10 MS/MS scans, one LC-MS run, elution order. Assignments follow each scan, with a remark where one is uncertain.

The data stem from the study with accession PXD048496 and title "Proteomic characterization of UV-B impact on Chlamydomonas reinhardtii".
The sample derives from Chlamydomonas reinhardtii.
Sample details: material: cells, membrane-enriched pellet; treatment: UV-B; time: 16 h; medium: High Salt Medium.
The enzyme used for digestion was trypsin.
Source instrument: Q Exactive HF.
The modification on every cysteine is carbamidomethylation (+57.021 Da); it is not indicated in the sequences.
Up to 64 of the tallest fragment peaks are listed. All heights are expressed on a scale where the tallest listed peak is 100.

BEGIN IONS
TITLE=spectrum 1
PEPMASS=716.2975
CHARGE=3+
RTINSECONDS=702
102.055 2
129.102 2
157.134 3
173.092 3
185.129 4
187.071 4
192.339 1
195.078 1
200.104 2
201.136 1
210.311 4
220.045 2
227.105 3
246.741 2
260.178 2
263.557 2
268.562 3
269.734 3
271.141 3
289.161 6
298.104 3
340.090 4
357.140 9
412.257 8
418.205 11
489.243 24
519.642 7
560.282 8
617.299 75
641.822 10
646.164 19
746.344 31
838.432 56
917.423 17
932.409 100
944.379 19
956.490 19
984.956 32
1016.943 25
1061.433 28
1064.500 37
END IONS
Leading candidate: TANGDEPSGDAAEGEEGAAEGGR, 90%
PTMs: none
Source protein: C2H2-type domain-containing protein (CHLRE_03g152150v5, A8J2L0)
Annotated peaks:
mz,ion
932.41,y_10
617.30,y_7
746.34,y_8
489.24,y_5
418.21,y_4
357.14,internal-PSGD
560.28,y_6
289.16,y_3
187.07,internal-DA
173.09,b_2
227.11,internal-EP
102.06,imm. E
200.10,internal-GAA

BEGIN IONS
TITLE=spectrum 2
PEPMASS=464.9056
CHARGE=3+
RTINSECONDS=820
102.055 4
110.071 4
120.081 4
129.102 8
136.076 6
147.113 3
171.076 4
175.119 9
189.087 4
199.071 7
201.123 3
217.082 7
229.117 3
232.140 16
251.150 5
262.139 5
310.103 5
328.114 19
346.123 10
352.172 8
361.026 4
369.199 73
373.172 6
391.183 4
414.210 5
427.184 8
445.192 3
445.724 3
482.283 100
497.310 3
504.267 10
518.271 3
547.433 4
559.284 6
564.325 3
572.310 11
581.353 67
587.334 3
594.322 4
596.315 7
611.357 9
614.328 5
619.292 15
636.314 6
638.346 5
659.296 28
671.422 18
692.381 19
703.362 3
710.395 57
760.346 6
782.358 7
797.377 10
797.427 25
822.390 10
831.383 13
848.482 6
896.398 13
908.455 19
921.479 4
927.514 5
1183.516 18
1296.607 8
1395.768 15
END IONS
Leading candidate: TGKPINYDIEDK, 90%
PTMs: none
Source protein: Serine hydroxymethyltransferase (shmt, Q8W4V3)
Annotated peaks:
mz,ion
619.29,y_5
896.40,y_7
504.27,y_4
611.36,b_6
129.10,y_1-18
782.36,y_6
136.08,imm. Y
373.17,y_3-18
262.14,y_2
102.06,imm. E
391.18,y_3
594.32,b_6-17
497.31,b_5
147.11,y_1

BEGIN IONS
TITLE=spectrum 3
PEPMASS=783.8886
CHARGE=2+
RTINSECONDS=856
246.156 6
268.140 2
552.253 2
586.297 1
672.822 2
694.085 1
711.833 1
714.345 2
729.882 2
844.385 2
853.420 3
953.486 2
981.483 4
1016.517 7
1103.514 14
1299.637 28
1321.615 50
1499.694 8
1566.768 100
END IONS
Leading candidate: (pyro)-QRPVPYEQPQDAR, 90%
PTMs: cyclisation to pyroglutamate on the N-terminus
Source protein: BAT2 N-terminal domain-containing protein (CHLRE_01g013600v5, A0A2K3E5P4)
Annotated peaks:
mz,ion
1566.77,p
1321.62,b_11
1299.64,y_11
1103.51,y_9
246.16,y_2
981.48,b_8
853.42,b_7
268.14,b_2
714.35,y_6
953.49,a_8
552.25,y_9^2
586.30,y_5

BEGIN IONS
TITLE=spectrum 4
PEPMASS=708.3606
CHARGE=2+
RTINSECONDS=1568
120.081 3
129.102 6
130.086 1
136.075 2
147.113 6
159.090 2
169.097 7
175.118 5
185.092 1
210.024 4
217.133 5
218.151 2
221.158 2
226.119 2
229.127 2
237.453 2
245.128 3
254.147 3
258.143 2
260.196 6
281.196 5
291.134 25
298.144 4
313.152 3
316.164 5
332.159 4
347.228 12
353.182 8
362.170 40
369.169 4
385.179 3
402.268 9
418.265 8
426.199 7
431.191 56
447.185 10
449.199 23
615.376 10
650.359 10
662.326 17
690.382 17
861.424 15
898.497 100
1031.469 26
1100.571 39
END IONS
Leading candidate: APFSDPEAQAALAK, 90%
PTMs: none
Source protein: Methyl-accepting transducer domain-containing protein (CHLRE_07g334900v5, A0A2K3DK43)
Annotated peaks:
mz,ion
898.50,y_9
1100.57,y_11
447.19,internal-PFSD
402.27,y_4
426.20,internal-PEAQ
169.10,b_2
147.11,y_1
129.10,y_1-18
316.16,b_3
332.16,internal-PFS
120.08,imm. F
218.15,y_2
130.09,y_1-17

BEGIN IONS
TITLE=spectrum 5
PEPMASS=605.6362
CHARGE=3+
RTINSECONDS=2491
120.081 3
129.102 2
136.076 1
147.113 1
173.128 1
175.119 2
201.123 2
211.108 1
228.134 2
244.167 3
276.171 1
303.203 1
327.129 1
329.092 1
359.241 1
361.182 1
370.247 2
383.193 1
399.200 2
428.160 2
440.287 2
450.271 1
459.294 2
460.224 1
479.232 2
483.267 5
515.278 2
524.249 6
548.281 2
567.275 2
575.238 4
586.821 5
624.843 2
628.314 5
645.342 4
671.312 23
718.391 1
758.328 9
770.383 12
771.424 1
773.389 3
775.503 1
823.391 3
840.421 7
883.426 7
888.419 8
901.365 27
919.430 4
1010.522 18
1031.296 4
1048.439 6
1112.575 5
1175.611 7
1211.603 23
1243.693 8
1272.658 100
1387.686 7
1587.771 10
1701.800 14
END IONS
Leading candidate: INAEDPFQNFRPGPGR, 90%
PTMs: none
Source protein: Biotin carboxylase (CHLRE_08g359350v5, A0A2K3DGE7)
Annotated peaks:
mz,ion
1272.66,y_11
1701.80,y_15
1587.77,y_14
1387.69,y_12
1175.61,y_10
628.31,y_11-17^2
483.27,y_5
120.08,imm. F
175.12,y_1
228.13,b_2
211.11,b_2-17

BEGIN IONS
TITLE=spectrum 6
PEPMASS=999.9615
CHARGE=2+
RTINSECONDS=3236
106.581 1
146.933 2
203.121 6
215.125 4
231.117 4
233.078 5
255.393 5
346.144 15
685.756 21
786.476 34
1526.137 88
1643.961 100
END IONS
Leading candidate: VMDITDEDM(ox)M(ox)ASVIAGIR, 60%
Annotated peaks:
mz,ion
786.48,y_8
346.14,b_3
203.12,a_2
231.12,b_2

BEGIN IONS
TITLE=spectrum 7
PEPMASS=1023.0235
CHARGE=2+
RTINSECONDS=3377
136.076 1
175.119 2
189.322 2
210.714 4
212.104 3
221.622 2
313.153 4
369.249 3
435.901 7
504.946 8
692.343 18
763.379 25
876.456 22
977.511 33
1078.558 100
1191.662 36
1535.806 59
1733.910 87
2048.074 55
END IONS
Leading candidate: ALNPNTNEITTLAGGGAAGFR, 90%
PTMs: none
Source protein: Thioredoxin domain-containing protein (CHLRE_13g586050v5, A0A2K3D0R0)
Annotated peaks:
mz,ion
1078.56,y_12
1535.81,y_16
1191.66,y_13
977.51,y_11
763.38,y_9
876.46,y_10
692.34,y_8
175.12,y_1

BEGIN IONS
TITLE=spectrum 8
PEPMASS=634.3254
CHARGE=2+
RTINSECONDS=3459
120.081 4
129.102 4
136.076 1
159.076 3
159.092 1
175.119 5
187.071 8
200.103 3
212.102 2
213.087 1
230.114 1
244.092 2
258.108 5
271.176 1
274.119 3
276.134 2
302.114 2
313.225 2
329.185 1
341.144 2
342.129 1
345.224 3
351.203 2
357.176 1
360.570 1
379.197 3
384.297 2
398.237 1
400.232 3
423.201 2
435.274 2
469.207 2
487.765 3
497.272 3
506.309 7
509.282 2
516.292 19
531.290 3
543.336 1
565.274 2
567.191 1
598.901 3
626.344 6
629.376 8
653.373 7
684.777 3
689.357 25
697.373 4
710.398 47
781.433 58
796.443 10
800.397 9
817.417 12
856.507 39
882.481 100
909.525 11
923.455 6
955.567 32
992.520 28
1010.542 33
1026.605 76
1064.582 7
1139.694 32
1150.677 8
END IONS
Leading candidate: DAAQTAGFAFLR, 99%
PTMs: none
Source protein: Uncharacterized protein (CHLRE_05g233050v5, A8JG73)
Annotated peaks:
mz,ion
882.48,y_8
781.43,y_7
710.40,y_6
1010.54,y_9
992.52,y_9-18
187.07,b_2
506.31,y_4
653.37,y_5
258.11,b_3
175.12,y_1
120.08,imm. F
200.10,internal-AQ
159.08,a_2
435.27,y_3
469.21,b_5-18
423.20,internal-GFAF
276.13,internal-AGF
271.18,y_2-17
230.11,a_3
Probable second peptide in the scan: KLAVNLIPFPR (2+, m/z 634.40): b_3 313.23, y_4 516.29, y_5 629.38, y_7 856.51, y_8 955.57, y_9 1026.61, y_10 1139.69

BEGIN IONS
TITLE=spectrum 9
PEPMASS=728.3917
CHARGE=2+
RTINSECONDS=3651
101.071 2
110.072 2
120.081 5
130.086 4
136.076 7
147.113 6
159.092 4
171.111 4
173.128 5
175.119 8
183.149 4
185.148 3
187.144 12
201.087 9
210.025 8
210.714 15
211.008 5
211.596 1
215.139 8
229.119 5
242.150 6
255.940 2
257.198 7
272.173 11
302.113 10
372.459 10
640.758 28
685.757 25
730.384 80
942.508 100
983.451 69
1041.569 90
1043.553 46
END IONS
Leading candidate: TLAEVYAHWIPR, 80%
Annotated peaks:
mz,ion
942.51,y_7
1041.57,y_8
730.38,b_7-18
187.14,a_2
272.17,y_2
201.09,internal-AE
175.12,y_1
215.14,b_2
136.08,imm. Y
229.12,internal-EV
159.09,imm. W
110.07,imm. H

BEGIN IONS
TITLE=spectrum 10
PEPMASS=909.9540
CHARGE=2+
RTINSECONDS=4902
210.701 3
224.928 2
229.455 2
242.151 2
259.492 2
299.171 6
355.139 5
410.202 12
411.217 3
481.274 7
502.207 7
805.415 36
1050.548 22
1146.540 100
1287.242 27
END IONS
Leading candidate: QLGQVFPEDPYEQLR, 90%
PTMs: none
Source protein: pyruvate, phosphate dikinase (CHLRE_17g734548v5, A0A2K3CR97)
Annotated peaks:
mz,ion
1146.54,y_9
805.42,y_6
410.20,b_4-17
299.17,b_3
242.15,b_2